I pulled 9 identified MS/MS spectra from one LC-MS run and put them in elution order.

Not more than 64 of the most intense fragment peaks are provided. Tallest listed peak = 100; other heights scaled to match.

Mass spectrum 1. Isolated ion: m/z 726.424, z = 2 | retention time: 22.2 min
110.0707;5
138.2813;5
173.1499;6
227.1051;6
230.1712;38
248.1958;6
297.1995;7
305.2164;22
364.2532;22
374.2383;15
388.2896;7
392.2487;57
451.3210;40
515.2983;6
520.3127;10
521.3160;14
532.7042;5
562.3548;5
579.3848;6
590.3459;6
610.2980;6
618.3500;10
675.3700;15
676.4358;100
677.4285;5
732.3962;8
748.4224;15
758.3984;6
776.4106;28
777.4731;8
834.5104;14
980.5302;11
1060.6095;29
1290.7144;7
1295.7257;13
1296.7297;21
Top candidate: (tmtpro)-SPEGTPQK(tmtpro)
Confidence: 99%
Competing matches: nothing close
Explained peaks:
110.0707;5 [?]
138.2813;5 [?]
173.1499;6 [?]
227.1051;6 [PE internal]
230.1712;38 [?]
248.1958;6 [?]
297.1995;7 [?]
305.2164;22 [tag ion]
364.2532;22 [a1]
374.2383;15 [?]
388.2896;7 [?]
392.2487;57 [b1]
451.3210;40 [y1]
515.2983;6 [?]
520.3127;10 [?]
521.3160;14 [?]
532.7042;5 [?]
562.3548;5 [y2-NH3]
579.3848;6 [y2]
590.3459;6 [a3]
610.2980;6 [?]
618.3500;10 [b3]
675.3700;15 [b4]
676.4358;100 [y3]
677.4285;5 [?]
732.3962;8 [?]
748.4224;15 [a5]
758.3984;6 [b5-H2O]
776.4106;28 [b5]
777.4731;8 [y4]
834.5104;14 [y5]
980.5302;11 [?]
1060.6095;29 [y7]
1290.7144;7 [?]
1295.7257;13 [?]
1296.7297;21 [?]

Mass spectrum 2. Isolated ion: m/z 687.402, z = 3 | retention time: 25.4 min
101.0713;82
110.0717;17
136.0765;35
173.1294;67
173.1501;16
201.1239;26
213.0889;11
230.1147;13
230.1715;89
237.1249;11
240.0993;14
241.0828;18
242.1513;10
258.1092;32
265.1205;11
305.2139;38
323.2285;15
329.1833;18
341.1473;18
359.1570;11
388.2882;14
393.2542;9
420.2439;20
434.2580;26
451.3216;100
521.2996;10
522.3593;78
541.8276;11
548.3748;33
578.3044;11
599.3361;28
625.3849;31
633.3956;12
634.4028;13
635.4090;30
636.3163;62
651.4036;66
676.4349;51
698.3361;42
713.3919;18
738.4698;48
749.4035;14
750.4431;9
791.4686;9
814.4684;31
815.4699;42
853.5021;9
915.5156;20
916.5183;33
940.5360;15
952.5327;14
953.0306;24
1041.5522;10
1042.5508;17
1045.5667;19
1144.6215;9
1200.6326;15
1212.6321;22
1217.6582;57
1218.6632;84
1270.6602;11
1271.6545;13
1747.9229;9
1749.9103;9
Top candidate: (tmtpro)-K(tmtpro)ETDDIDSPK(tmtpro)
Confidence: 90%
Competing matches: nothing close
Explained peaks:
101.0713;82 [?]
110.0717;17 [?]
136.0765;35 [?]
173.1294;67 [?]
173.1501;16 [?]
201.1239;26 [?]
213.0889;11 [?]
230.1147;13 [?]
230.1715;89 [?]
237.1249;11 [?]
240.0993;14 [?]
241.0828;18 [?]
242.1513;10 [?]
258.1092;32 [?]
265.1205;11 [?]
305.2139;38 [tag ion]
323.2285;15 [?]
329.1833;18 [?]
341.1473;18 [?]
359.1570;11 [?]
388.2882;14 [?]
393.2542;9 [?]
420.2439;20 [?]
434.2580;26 [?]
451.3216;100 [y1]
521.2996;10 [?]
522.3593;78 [?]
541.8276;11 [b4²⁺]
548.3748;33 [y2]
578.3044;11 [?]
599.3361;28 [b5²⁺]
625.3849;31 [?]
633.3956;12 [?]
634.4028;13 [?]
635.4090;30 [y3]
636.3163;62 [?]
651.4036;66 [?]
676.4349;51 [?]
698.3361;42 [?]
713.3919;18 [b7²⁺]
738.4698;48 [?]
749.4035;14 [?]
750.4431;9 [?]
791.4686;9 [?]
814.4684;31 [?]
815.4699;42 [?]
853.5021;9 [?]
915.5156;20 [?]
916.5183;33 [?]
940.5360;15 [?]
952.5327;14 [?]
953.0306;24 [?]
1041.5522;10 [?]
1042.5508;17 [?]
1045.5667;19 [?]
1144.6215;9 [?]
1200.6326;15 [?]
1212.6321;22 [?]
1217.6582;57 [?]
1218.6632;84 [?]
1270.6602;11 [?]
1271.6545;13 [?]
1747.9229;9 [?]
1749.9103;9 [?]

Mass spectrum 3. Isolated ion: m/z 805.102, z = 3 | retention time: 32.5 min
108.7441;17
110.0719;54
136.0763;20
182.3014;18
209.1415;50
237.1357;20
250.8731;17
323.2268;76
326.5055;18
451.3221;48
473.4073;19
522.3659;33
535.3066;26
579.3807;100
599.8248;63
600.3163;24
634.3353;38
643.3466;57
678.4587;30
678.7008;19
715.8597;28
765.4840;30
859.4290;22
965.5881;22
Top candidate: (tmtpro)-HVSIQEAESYAESVGAK(tmtpro)
Confidence: 99%
Competing matches: nothing close
Explained peaks:
108.7441;17 [?]
110.0719;54 [imm. H]
136.0763;20 [imm. Y]
182.3014;18 [?]
209.1415;50 [?]
237.1357;20 [?]
250.8731;17 [?]
323.2268;76 [?]
326.5055;18 [?]
451.3221;48 [y1]
473.4073;19 [?]
522.3659;33 [y2]
535.3066;26 [b7²⁺]
579.3807;100 [y3]
599.8248;63 [b8²⁺]
600.3163;24 [?]
634.3353;38 [b9-H2O²⁺]
643.3466;57 [b9²⁺]
678.4587;30 [y4]
678.7008;19 [?]
715.8597;28 [b10-H2O²⁺]
765.4840;30 [y5]
859.4290;22 [b13-H2O²⁺]
965.5881;22 [?]

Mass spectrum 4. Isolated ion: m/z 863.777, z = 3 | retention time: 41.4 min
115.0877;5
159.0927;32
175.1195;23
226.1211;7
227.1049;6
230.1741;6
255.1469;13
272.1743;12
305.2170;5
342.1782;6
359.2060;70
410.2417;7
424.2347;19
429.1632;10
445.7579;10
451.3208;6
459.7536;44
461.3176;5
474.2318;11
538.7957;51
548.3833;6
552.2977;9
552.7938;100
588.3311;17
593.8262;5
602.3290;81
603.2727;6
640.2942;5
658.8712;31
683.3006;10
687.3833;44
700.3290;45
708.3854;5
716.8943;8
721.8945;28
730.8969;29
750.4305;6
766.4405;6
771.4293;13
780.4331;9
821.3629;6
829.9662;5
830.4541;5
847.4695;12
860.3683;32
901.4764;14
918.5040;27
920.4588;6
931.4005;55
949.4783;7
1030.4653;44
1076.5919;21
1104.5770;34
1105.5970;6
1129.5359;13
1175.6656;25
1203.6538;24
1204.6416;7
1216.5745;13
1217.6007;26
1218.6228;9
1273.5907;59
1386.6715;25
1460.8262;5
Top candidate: (tmtpro)-RQEEAWVIGSVVAC(cam)PEDSPR
Confidence: 99%
Competing matches: nothing close
Explained peaks:
115.0877;5 [?]
159.0927;32 [imm. W]
175.1195;23 [y1]
226.1211;7 [?]
227.1049;6 [PE internal]
230.1741;6 [?]
255.1469;13 [y2-NH3]
272.1743;12 [y2]
305.2170;5 [tag ion]
342.1782;6 [y3-NH3]
359.2060;70 [y3]
410.2417;7 [?]
424.2347;19 [b4²⁺]
429.1632;10 [PEDS internal]
445.7579;10 [?]
451.3208;6 [?]
459.7536;44 [b5²⁺]
461.3176;5 [b1]
474.2318;11 [y4]
538.7957;51 [?]
548.3833;6 [?]
552.2977;9 [?]
552.7938;100 [b6²⁺]
588.3311;17 [?]
593.8262;5 [?]
602.3290;81 [b7²⁺]
603.2727;6 [y5]
640.2942;5 [?]
658.8712;31 [b8²⁺]
683.3006;10 [y6-NH3]
687.3833;44 [b9²⁺]
700.3290;45 [y6]
708.3854;5 [?]
716.8943;8 [?]
721.8945;28 [b10-H2O²⁺]
730.8969;29 [b10²⁺]
750.4305;6 [?]
766.4405;6 [?]
771.4293;13 [b11-H2O²⁺]
780.4331;9 [b11²⁺]
821.3629;6 [?]
829.9662;5 [b12²⁺]
830.4541;5 [?]
847.4695;12 [b4]
860.3683;32 [y7]
901.4764;14 [b5-NH3]
918.5040;27 [b5]
920.4588;6 [?]
931.4005;55 [y8]
949.4783;7 [?]
1030.4653;44 [y9]
1076.5919;21 [a6]
1104.5770;34 [b6]
1105.5970;6 [?]
1129.5359;13 [y10]
1175.6656;25 [?]
1203.6538;24 [b7]
1204.6416;7 [?]
1216.5745;13 [y11]
1217.6007;26 [?]
1218.6228;9 [?]
1273.5907;59 [y12]
1386.6715;25 [y13]
1460.8262;5 [?]

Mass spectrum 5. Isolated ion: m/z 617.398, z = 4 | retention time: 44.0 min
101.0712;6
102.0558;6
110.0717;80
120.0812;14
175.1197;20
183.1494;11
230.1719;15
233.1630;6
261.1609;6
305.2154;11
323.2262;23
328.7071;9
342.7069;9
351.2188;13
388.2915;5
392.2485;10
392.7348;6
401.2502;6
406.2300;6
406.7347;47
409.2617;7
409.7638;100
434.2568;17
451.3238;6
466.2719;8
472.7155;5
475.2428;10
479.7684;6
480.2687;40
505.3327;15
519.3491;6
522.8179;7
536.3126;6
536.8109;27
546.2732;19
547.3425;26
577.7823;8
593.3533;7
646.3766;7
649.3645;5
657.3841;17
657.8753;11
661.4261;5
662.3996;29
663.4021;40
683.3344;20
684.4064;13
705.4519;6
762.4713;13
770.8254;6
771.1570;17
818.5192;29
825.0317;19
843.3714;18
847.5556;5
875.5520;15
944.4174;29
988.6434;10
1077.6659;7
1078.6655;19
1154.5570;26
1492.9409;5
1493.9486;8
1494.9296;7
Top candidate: (tmtpro)-SLLSGLLIK(tmtpro)DPNK(tmtpro)R
Confidence: 99%
Competing matches: nothing close
Explained peaks:
101.0712;6 [?]
102.0558;6 [?]
110.0717;80 [?]
120.0812;14 [?]
175.1197;20 [y1]
183.1494;11 [?]
230.1719;15 [?]
233.1630;6 [?]
261.1609;6 [?]
305.2154;11 [tag ion]
323.2262;23 [?]
328.7071;9 [?]
342.7069;9 [?]
351.2188;13 [?]
388.2915;5 [?]
392.2485;10 [b1]
392.7348;6 [?]
401.2502;6 [y4-NH3²⁺]
406.2300;6 [?]
406.7347;47 [?]
409.2617;7 [?]
409.7638;100 [y4²⁺]
434.2568;17 [?]
451.3238;6 [?]
466.2719;8 [?]
472.7155;5 [?]
475.2428;10 [?]
479.7684;6 [?]
480.2687;40 [?]
505.3327;15 [b2]
519.3491;6 [?]
522.8179;7 [?]
536.3126;6 [?]
536.8109;27 [?]
546.2732;19 [?]
547.3425;26 [?]
577.7823;8 [?]
593.3533;7 [?]
646.3766;7 [?]
649.3645;5 [?]
657.3841;17 [?]
657.8753;11 [?]
661.4261;5 [IK(tmtpro)D internal]
662.3996;29 [?]
663.4021;40 [?]
683.3344;20 [?]
684.4064;13 [?]
705.4519;6 [b4]
762.4713;13 [b5]
770.8254;6 [?]
771.1570;17 [?]
818.5192;29 [y4]
825.0317;19 [b10²⁺]
843.3714;18 [?]
847.5556;5 [a6]
875.5520;15 [b6]
944.4174;29 [?]
988.6434;10 [b7]
1077.6659;7 [?]
1078.6655;19 [?]
1154.5570;26 [?]
1492.9409;5 [?]
1493.9486;8 [?]
1494.9296;7 [?]

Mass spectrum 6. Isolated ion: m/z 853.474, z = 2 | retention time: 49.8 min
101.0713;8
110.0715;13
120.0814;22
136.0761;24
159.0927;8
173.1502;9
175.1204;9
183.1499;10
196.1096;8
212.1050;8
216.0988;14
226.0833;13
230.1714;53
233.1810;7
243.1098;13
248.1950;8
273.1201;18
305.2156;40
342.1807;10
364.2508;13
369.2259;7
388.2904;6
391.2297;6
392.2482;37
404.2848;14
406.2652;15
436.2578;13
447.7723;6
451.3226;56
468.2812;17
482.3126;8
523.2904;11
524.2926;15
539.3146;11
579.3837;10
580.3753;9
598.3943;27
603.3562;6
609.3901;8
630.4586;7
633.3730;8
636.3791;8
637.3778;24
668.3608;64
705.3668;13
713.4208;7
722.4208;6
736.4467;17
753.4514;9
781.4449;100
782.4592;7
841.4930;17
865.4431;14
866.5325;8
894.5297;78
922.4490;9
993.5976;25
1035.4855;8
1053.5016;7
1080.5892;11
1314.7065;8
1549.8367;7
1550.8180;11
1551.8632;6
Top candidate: (tmtpro)-SPNFDGWFK(tmtpro)
Confidence: 90%
Competing matches: nothing close
Explained peaks:
101.0713;8 [?]
110.0715;13 [?]
120.0814;22 [imm. F]
136.0761;24 [?]
159.0927;8 [imm. W]
173.1502;9 [?]
175.1204;9 [?]
183.1499;10 [?]
196.1096;8 [?]
212.1050;8 [?]
216.0988;14 [?]
226.0833;13 [?]
230.1714;53 [?]
233.1810;7 [?]
243.1098;13 [?]
248.1950;8 [?]
273.1201;18 [?]
305.2156;40 [tag ion]
342.1807;10 [?]
364.2508;13 [a1]
369.2259;7 [?]
388.2904;6 [?]
391.2297;6 [?]
392.2482;37 [b1]
404.2848;14 [?]
406.2652;15 [?]
436.2578;13 [?]
447.7723;6 [?]
451.3226;56 [y1]
468.2812;17 [?]
482.3126;8 [?]
523.2904;11 [?]
524.2926;15 [?]
539.3146;11 [?]
579.3837;10 [?]
580.3753;9 [?]
598.3943;27 [y2]
603.3562;6 [?]
609.3901;8 [?]
630.4586;7 [?]
633.3730;8 [?]
636.3791;8 [?]
637.3778;24 [?]
668.3608;64 [?]
705.3668;13 [?]
713.4208;7 [?]
722.4208;6 [?]
736.4467;17 [?]
753.4514;9 [?]
781.4449;100 [?]
782.4592;7 [?]
841.4930;17 [y4]
865.4431;14 [b5]
866.5325;8 [?]
894.5297;78 [?]
922.4490;9 [?]
993.5976;25 [?]
1035.4855;8 [?]
1053.5016;7 [?]
1080.5892;11 [?]
1314.7065;8 [?]
1549.8367;7 [?]
1550.8180;11 [?]
1551.8632;6 [?]

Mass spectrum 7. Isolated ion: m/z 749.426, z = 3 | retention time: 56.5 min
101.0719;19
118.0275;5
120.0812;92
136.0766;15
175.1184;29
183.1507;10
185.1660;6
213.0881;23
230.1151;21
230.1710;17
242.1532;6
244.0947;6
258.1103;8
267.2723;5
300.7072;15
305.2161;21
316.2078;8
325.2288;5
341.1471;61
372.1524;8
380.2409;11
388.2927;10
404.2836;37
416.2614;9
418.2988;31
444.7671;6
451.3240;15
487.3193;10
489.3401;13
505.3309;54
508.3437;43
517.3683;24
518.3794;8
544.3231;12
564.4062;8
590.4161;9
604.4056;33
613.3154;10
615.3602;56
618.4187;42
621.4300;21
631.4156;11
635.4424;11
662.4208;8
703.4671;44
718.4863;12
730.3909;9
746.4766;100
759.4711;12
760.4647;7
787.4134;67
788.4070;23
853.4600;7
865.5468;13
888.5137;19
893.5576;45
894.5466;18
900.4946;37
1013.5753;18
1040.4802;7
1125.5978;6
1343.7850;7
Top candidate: (tmtpro)-VTLQFPDQLLGDAGAVAAR
Confidence: 99%
Competing matches: nothing close
Explained peaks:
101.0719;19 [imm. Q]
118.0275;5 [?]
120.0812;92 [imm. F]
136.0766;15 [?]
175.1184;29 [y1]
183.1507;10 [?]
185.1660;6 [?]
213.0881;23 [PD internal]
230.1151;21 [?]
230.1710;17 [?]
242.1532;6 [LQ internal]
244.0947;6 [DQ internal]
258.1103;8 [?]
267.2723;5 [?]
300.7072;15 [?]
305.2161;21 [tag ion]
316.2078;8 [?]
325.2288;5 [?]
341.1471;61 [PDQ internal]
372.1524;8 [?]
380.2409;11 [?]
388.2927;10 [?]
404.2836;37 [b1]
416.2614;9 [y4]
418.2988;31 [?]
444.7671;6 [?]
451.3240;15 [?]
487.3193;10 [b2-H2O]
489.3401;13 [?]
505.3309;54 [b2]
508.3437;43 [?]
517.3683;24 [?]
518.3794;8 [?]
544.3231;12 [y6]
564.4062;8 [?]
590.4161;9 [a3]
604.4056;33 [?]
613.3154;10 [?]
615.3602;56 [y7]
618.4187;42 [b3]
621.4300;21 [?]
631.4156;11 [?]
635.4424;11 [?]
662.4208;8 [?]
703.4671;44 [?]
718.4863;12 [a4]
730.3909;9 [y8]
746.4766;100 [b4]
759.4711;12 [?]
760.4647;7 [?]
787.4134;67 [y9]
788.4070;23 [?]
853.4600;7 [?]
865.5468;13 [a5]
888.5137;19 [?]
893.5576;45 [b5]
894.5466;18 [?]
900.4946;37 [y10]
1013.5753;18 [y11]
1040.4802;7 [?]
1125.5978;6 [?]
1343.7850;7 [?]

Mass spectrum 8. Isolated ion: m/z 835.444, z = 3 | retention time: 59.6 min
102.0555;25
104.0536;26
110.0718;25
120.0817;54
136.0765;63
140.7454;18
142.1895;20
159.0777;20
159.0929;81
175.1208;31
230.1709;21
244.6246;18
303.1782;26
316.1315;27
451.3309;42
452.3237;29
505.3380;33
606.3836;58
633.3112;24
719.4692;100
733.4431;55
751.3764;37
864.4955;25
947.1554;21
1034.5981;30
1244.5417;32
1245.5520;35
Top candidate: (tmtpro)-TVTIWEIINSEYFTAEQR
Confidence: 90%
Competing matches: nothing close
Explained peaks:
102.0555;25 [imm. E]
104.0536;26 [?]
110.0718;25 [?]
120.0817;54 [imm. F]
136.0765;63 [imm. Y]
140.7454;18 [?]
142.1895;20 [?]
159.0777;20 [?]
159.0929;81 [imm. W]
175.1208;31 [y1]
230.1709;21 [?]
244.6246;18 [?]
303.1782;26 [y2]
316.1315;27 [WE internal]
451.3309;42 [?]
452.3237;29 [?]
505.3380;33 [b2]
606.3836;58 [b3]
633.3112;24 [?]
719.4692;100 [b4]
733.4431;55 [?]
751.3764;37 [y6]
864.4955;25 [?]
947.1554;21 [?]
1034.5981;30 [b6]
1244.5417;32 [y10]
1245.5520;35 [y10 13C]

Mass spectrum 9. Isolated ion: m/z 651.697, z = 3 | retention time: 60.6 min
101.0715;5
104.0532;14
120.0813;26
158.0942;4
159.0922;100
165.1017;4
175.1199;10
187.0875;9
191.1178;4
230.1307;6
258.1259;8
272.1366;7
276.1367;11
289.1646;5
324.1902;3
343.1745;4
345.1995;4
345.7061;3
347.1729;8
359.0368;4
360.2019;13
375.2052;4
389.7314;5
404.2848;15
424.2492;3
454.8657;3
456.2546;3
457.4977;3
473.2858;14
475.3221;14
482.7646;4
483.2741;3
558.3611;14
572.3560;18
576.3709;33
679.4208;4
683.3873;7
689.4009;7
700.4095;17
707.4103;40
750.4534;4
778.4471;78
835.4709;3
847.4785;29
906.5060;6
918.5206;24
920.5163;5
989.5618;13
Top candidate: (tmtpro)-VATMAWAAFQVLANR
Confidence: 99%
Competing matches: nothing close
Explained peaks:
101.0715;5 [imm. Q]
104.0532;14 [imm. M]
120.0813;26 [imm. F]
158.0942;4 [y1-NH3]
159.0922;100 [imm. W]
165.1017;4 [?]
175.1199;10 [y1]
187.0875;9 [?]
191.1178;4 [?]
230.1307;6 [AW-CO internal]
258.1259;8 [AW internal]
272.1366;7 [y2-NH3]
276.1367;11 [FQ internal]
289.1646;5 [y2]
324.1902;3 [?]
343.1745;4 [y3-NH3]
345.1995;4 [?]
345.7061;3 [?]
347.1729;8 [AFQ internal]
359.0368;4 [?]
360.2019;13 [y3]
375.2052;4 [FQV internal]
389.7314;5 [?]
404.2848;15 [b1]
424.2492;3 [y7²⁺]
454.8657;3 [?]
456.2546;3 [y4-NH3]
457.4977;3 [?]
473.2858;14 [y4]
475.3221;14 [b2]
482.7646;4 [?]
483.2741;3 [?]
558.3611;14 [b3-H2O]
572.3560;18 [y5]
576.3709;33 [b3]
679.4208;4 [a4]
683.3873;7 [y6-NH3]
689.4009;7 [b4-H2O]
700.4095;17 [y6]
707.4103;40 [b4]
750.4534;4 [a5]
778.4471;78 [b5]
835.4709;3 [?]
847.4785;29 [y7]
906.5060;6 [?]
918.5206;24 [y8]
920.5163;5 [?]
989.5618;13 [y9]

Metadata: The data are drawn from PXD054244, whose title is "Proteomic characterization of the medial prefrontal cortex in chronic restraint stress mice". Species sampled: Mus musculus. Experimental condition: material: medial prefrontal cortex. For digestion, trypsin was used. Run on Orbitrap Fusion Lumos.